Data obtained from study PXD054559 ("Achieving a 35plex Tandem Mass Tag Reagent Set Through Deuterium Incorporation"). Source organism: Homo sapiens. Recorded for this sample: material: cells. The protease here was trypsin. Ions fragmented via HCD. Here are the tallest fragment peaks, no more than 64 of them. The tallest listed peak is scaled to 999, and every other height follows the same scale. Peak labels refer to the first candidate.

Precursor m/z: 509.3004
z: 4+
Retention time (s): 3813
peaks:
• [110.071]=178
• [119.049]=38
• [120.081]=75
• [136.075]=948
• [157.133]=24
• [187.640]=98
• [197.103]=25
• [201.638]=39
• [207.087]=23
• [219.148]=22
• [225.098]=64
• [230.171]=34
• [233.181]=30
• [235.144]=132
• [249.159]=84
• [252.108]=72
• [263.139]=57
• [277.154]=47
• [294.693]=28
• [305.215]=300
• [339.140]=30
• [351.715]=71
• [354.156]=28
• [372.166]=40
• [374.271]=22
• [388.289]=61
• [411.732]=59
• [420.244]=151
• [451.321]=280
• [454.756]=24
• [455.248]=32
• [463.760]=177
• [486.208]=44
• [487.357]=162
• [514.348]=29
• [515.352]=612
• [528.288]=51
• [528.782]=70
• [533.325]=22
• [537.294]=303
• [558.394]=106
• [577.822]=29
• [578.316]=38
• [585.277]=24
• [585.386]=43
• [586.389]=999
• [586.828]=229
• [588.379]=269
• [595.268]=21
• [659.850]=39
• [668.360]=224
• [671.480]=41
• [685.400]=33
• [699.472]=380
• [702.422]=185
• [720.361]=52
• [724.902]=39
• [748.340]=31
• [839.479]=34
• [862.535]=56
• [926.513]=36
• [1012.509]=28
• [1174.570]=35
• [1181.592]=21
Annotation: 451.321 is y1+ +K[TMTpro], 588.379 is y2+ +H, 294.693 is y2++, 702.422 is y3+ +N, 351.715 is y3++, 839.479 is y4+ +H, 420.244 is y4++, 926.513 is y5+ +S, 463.760 is y5++, 537.294 is y6++ +F, 586.828 is y7++ +V, 668.360 is y8++ +Y, 724.902 is y9++ +L, 515.352 is b2+ +[TMTpro]-PL, 586.389 is b3+ +A, 699.472 is b4+ +L, 862.535 is b5+ +Y, 685.400 is y3-NH3+, 411.732 is y4-NH3++, 454.756 is y5-H2O++, 455.248 is y5-NH3++, 528.288 is y6-H2O++, 528.782 is y6-NH3++, 577.822 is y7-H2O++, 578.316 is y7-NH3++, 659.850 is y8-NH3++, 374.271 is a1+, 487.357 is a2+, 558.394 is a3+, 671.480 is a4+, 197.103 is int. SH-CO, 207.087 is int. SH-H2O, 225.098 is int. SH, 235.144 is int. YV-CO, 249.159 is int. LY-CO, 252.108 is int. HN, 263.139 is int. YV, 277.154 is int. LY, 339.140 is int. SHN, 354.156 is int. FSH-H2O, 372.166 is int. FSH, 486.208 is int. FSHN, 110.071 is Imm-H, 120.081 is Imm-F, 136.075 is Imm-Y, 305.215 is intact tag
Ranked matches: {"[TMTpro]-PLALYVFSHNHK[TMTpro]": 0.99}
Formula: C84[13C]14H150N20[15N]4O22; Explained intensity: 91%; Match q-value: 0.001; Residues the ladder does not order: P1-L2